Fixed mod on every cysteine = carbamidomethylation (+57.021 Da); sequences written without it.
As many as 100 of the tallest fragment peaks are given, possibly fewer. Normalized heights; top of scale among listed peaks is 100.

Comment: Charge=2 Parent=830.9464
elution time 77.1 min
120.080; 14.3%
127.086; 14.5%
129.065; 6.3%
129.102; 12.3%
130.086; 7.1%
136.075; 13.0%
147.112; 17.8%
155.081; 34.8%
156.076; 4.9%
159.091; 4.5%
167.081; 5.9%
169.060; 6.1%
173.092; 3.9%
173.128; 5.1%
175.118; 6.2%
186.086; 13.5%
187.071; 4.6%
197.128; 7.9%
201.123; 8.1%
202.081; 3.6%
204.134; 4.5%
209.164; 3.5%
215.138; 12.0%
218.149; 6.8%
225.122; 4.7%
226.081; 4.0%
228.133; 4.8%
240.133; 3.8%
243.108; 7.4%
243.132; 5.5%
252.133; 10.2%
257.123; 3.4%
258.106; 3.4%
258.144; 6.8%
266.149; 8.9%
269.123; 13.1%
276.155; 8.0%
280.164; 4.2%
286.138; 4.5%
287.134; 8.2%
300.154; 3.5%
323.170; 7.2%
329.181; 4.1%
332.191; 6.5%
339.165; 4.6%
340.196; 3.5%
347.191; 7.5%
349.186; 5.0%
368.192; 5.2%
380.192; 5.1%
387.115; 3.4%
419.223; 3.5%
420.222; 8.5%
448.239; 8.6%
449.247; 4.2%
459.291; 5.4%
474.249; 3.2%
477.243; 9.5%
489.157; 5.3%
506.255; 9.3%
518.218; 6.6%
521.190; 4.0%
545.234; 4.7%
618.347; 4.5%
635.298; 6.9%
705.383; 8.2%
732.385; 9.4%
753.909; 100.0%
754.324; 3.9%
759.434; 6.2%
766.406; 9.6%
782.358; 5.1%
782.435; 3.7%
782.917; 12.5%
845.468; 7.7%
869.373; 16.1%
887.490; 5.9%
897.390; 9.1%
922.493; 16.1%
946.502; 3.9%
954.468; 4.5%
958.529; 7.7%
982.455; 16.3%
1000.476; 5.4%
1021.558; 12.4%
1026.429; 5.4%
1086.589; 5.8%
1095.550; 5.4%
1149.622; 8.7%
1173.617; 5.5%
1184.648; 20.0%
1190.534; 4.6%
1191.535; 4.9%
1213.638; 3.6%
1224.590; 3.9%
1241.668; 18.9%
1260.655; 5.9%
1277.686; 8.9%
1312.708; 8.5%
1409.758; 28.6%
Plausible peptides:
* PGPPAGPLEINGLTAEK - very high
Error: -3.0 ppm | Bonds covered: 12 of 16 | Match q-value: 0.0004 | Protein match: Titin (Ttn, A2ASS6) | Position in protein: 27672-27688 | Precursor neutral mass: 1659.878 Da
Annotated peaks: a2 (127.086) | internal AG (129.065) | y1-H2O (129.102) | y1-NH3 (130.086) | y1 (147.112) | b2 (155.081) | internal TA (173.092) | internal LT-H2O (197.128) | internal LT (215.138) | internal LE-H2O (225.122) | internal IN (228.133) | internal LE (243.132) | b3 (252.133) | y2-H2O (258.144) | internal PPA (266.149) | y2 (276.155) | internal GPPA (323.170) | y3-H2O (329.181) | y3 (347.191) | b4 (349.186) | b5 (420.222) | y4 (448.239) | a6 (449.247) | b6 (477.243) | y6 (618.347) | y14²⁺ (705.383) | y7 (732.385) | y15²⁺ (753.909) | y8 (845.468) | y11 (1184.648) | y12 (1241.668) | y13 (1312.708) | y14 (1409.758)

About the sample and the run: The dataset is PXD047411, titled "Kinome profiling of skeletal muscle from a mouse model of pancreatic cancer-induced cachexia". The biological source of the sample is Mus musculus. The sample: strain: C57BL/6J; material: quadriceps muscle; extract: multiplexed kinase inhibitor bead enrichment. Enzyme: trypsin. The spectra come from Q Exactive HF, and fragmentation was by HCD.